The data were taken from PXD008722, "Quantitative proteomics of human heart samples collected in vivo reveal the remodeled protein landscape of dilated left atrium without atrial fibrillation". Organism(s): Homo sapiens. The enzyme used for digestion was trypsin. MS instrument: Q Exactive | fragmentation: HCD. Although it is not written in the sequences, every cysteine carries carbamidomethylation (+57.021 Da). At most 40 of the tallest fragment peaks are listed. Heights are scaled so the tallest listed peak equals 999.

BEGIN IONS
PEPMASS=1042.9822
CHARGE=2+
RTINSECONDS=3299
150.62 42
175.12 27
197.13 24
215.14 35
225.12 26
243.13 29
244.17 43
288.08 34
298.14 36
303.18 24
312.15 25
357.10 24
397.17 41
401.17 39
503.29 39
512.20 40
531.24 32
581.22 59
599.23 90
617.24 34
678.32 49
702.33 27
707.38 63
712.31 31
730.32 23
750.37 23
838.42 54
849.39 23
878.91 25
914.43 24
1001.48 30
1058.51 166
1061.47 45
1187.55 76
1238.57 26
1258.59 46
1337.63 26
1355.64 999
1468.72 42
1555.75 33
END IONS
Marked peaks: 175.12: y1+ +R; 303.18: y3+ +GA; 503.29: y5+ +SL; 707.38: y7+ +GF; 838.42: y8+ +M; 1001.48: y9+ +Y; 1058.51: y10+ +G; 1187.55: y11+ +E; 1258.59: y12+ +A; 1355.64: y13+ +P; 678.32: y13++; 1468.72: y14+ +L; 1555.75: y15+ +S; 243.13: b2+ +EL; 617.24: b6+; 730.32: b7+ +L; 1337.63: y13-H2O+; 225.12: b2-H2O+; 397.17: b4-H2O+; 512.20: b5-H2O+; 599.23: b6-H2O+; 712.31: b7-H2O+; 215.14: a2+; 702.33: a7+; 288.08: internal-GDD; 298.14: internal-PAE; 401.17: internal-LGDD
Peptide: ELGDDSLPAEGYMGFSLGAR [very strong, 99%]
Chemical formula: C90H137N23O32S; Precursor error: -1.1 ppm; Backbone bonds with an ion: 13 of 19; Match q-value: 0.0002; Organism: Homo sapiens; Precursor neutral mass: 2083.950 Da